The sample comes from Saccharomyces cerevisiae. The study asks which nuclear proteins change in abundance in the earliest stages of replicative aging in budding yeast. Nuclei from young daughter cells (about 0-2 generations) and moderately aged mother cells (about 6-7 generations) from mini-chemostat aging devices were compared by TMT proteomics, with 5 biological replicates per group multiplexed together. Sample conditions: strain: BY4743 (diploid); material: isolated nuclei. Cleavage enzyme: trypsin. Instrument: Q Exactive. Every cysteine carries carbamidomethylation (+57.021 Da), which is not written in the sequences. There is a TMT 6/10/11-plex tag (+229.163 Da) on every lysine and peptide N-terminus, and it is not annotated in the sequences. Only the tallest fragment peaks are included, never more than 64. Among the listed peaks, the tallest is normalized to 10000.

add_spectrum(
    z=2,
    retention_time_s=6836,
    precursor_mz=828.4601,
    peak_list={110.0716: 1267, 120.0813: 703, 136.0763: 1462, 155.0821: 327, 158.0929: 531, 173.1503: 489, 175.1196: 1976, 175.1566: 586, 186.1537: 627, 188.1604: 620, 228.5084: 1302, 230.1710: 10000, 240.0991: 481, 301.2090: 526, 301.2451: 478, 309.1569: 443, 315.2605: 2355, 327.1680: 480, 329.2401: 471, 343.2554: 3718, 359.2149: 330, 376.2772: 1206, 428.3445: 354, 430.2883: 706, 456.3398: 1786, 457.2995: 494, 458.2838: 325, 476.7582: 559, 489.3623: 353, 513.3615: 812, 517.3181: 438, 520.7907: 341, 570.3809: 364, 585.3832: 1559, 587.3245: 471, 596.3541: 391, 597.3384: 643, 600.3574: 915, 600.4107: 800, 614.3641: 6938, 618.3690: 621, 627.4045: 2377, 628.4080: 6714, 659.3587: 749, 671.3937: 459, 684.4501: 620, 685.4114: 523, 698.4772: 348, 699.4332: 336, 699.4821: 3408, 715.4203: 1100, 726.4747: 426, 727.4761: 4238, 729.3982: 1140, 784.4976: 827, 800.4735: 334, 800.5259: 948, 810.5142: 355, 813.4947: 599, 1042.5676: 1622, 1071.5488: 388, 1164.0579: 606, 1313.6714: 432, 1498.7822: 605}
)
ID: LLEVENDPTQLR
Chance of being right: 0.99
Mods: only the fixed ones | Elemental formula: C69[13C]4H123N18[15N]O24 | Calculated mass: 1654.9093 Da | Precursor mass error: -2.2 ppm | Backbone bonds with an ion: 8 of 11 | Neutral mass: 1654.906 Da | Order not fixed by the main ion series: P8-L11
Fragment annotation:
y1 175.1196
y5 614.3641
y6 729.3982
y9 1071.5488
y11 1313.6714
b1 343.2554
b2 456.3398
b3 585.3832
b4 684.4501
b5 813.4947
b7 1042.5676
y1-NH3 158.0929
y5-H2O 596.3541
y5-NH3 597.3384
a1 315.2605
a2 428.3445
int. PTQ-H2O 309.1569
int. PTQ 327.1680
intact tag 230.1710